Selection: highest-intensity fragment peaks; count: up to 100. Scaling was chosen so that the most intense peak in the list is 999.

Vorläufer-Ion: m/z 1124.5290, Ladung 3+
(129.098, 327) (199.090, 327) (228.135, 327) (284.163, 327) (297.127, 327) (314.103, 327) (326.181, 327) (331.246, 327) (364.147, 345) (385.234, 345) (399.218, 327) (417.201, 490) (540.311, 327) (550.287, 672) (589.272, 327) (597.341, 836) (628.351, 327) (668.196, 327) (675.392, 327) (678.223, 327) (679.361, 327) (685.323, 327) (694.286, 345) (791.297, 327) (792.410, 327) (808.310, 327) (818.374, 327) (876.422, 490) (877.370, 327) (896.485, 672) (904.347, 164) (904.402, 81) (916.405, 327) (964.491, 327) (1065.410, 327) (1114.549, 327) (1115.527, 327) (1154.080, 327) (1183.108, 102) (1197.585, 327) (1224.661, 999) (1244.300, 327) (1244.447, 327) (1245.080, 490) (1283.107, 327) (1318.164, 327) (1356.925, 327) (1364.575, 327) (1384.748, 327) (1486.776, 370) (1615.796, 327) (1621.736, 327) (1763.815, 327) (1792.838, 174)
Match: LNGC(cam)YEALSGGSTIEGFEDFTGGIAEVHELAK (good, 90%)
Molecular formula: C147H223N37O52S
Mass error: -0.4 ppm
Matched intensity: 24%
Cleavages seen: 8 of 31
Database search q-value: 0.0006
Observed mass: 3370.565 Da
Matched peaks: y5 at 597.341, y8 at 896.485, y12 at 1224.661, y14 at 1486.776, y15 at 1615.796, y22^2+ at 1154.080, y26^2+ at 1318.164, b2 at 228.135, b7-NH3 at 791.297, b8-NH3 at 904.402

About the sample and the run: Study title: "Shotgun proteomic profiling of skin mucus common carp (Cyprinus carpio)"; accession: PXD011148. Source species: Cyprinus carpio. Conditions of this sample: material: skin mucus; treatment: non-exposed control; group: non-exposed control. Digested with trypsin. The peptides were measured on TripleTOF 5600.